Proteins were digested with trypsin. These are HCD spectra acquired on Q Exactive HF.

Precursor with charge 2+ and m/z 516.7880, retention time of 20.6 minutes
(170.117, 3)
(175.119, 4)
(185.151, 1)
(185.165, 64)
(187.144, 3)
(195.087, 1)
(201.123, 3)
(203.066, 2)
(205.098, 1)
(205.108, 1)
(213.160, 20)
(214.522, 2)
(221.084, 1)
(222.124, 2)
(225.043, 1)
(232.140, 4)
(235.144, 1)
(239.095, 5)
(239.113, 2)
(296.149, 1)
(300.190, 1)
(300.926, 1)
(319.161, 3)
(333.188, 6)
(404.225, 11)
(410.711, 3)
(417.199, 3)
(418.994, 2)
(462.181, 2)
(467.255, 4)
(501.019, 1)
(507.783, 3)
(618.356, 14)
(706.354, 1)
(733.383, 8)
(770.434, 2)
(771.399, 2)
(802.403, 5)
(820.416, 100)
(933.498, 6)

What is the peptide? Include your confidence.
#1 VISDK[hydroxyisobutyryl]ATGR - 90%

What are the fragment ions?
175.12	y1
185.17	a2
201.12	int. IS
203.07	int. SD
213.16	b2
232.14	y2
300.19	b3
333.19	y3
404.23	y4
410.71	y7++
417.20	int. SDK[hydroxyisobutyryl]
467.26	y8++
507.78	prec-H2O++
618.36	y5
733.38	y6
802.40	y7-H2O
820.42	y7
933.50	y8

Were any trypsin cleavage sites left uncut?
No missed sites.

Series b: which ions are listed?
b2 and b3.